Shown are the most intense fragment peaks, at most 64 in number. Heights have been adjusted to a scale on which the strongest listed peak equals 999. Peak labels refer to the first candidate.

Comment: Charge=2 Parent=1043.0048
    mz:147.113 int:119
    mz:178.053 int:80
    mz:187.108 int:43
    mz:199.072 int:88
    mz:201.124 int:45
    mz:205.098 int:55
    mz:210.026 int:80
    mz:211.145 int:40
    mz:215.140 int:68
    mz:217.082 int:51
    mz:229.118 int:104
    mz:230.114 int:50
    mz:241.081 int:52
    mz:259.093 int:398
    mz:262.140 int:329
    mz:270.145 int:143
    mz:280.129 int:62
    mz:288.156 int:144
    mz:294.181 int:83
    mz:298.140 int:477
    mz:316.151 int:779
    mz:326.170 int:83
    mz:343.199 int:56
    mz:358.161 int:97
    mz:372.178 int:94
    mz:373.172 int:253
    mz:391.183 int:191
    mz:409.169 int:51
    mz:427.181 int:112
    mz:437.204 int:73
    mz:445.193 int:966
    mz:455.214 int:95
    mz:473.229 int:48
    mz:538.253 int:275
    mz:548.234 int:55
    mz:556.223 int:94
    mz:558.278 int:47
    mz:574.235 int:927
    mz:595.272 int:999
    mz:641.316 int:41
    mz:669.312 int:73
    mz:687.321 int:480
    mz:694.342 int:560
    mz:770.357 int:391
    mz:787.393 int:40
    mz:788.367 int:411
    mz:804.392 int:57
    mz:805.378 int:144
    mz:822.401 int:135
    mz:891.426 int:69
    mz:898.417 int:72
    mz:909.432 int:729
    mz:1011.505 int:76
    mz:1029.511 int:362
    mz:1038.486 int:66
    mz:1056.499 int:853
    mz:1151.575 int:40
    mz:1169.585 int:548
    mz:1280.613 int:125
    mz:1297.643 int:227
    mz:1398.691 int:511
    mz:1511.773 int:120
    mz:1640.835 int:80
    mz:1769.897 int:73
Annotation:
147.113	y1
262.140	y2
391.183	y3
538.253	y4
595.272	y5
694.342	y6
822.401	y7
909.432	y8
1056.499	y9
1169.585	y10
1297.643	y11
1398.691	y12
1511.773	y13
217.082	b2
316.151	b3
445.193	b4
574.235	b5
687.321	b6
788.367	b7
1029.511	b9
373.172	y3-H2O
804.392	y7-H2O
805.378	y7-NH3
891.426	y8-H2O
1038.486	y9-H2O
1151.575	y10-H2O
1280.613	y11-NH3
199.072	b2-H2O
298.140	b3-H2O
427.181	b4-H2O
556.223	b5-H2O
669.312	b6-H2O
770.357	b7-H2O
898.417	b8-H2O
1011.505	b9-H2O
288.156	a3
187.108	internal-SV
201.124	internal-VE-CO
205.098	internal-GF
215.140	internal-LT
229.118	internal-VE
230.114	internal-TQ
241.081	internal-EE-H2O
259.093	internal-EE
343.199	internal-LTQ
358.161	internal-VEE
372.178	internal-EEL
Shortlist:
- [Acetyl]-SSVEELTQLFSQVGFEDK 99%
Monoisotopic mass: 2083.9950 Da
Protein's organism: Saccharomyces cerevisiae
Precursor neutral mass: 2083.995 Da
Stretches of unproven order: S1-S2

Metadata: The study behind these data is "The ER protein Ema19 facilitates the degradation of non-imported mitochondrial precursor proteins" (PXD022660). Species in the dataset: Chlamydomonas reinhardtii and Saccharomyces cerevisiae. Recorded for this sample: material: cell lysate; medium: full medium with 2% glucose; extract: GFP-Trap co-immunoprecipitation, on-bead tryptic digest. The enzyme used for digestion was trypsin. The data come from Q Exactive HF. Multiply charged fragments may be listed at their singly charged m/z, since the data were charge-deconvoluted.